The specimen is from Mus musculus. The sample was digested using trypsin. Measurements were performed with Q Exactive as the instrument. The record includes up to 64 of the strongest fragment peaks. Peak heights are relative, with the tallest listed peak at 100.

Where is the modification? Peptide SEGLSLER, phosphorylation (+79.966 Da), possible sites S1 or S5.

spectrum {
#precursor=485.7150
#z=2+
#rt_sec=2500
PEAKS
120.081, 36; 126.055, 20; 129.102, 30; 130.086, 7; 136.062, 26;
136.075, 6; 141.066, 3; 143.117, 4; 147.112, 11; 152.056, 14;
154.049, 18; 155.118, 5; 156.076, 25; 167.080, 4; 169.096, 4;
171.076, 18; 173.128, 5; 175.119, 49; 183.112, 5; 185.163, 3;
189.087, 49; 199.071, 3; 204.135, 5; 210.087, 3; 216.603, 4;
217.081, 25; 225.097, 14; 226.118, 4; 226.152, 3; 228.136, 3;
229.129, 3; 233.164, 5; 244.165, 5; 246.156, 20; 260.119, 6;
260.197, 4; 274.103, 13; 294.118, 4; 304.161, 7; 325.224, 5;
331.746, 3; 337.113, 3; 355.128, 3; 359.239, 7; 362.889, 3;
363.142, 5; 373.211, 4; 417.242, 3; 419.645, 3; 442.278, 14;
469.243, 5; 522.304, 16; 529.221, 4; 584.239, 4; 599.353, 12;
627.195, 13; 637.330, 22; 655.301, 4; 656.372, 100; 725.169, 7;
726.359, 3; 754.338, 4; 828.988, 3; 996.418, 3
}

The site is S5, and the peptide is written SEGLS(+79.97)LER. The ions b2 at 217.081, b3 at 274.103 and y6 at 754.338 fit S5 and not S1.

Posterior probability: 99%
Annotated peaks: 175.119 is y1, 189.087 is a2, 199.071 is b2-H2O, 217.081 is b2, 274.103 is b3, 304.161 is y2, 417.242 is y3, 584.239 is y4, 599.353 is y5-H3PO4, 656.372 is y6-H3PO4, 754.338 is y6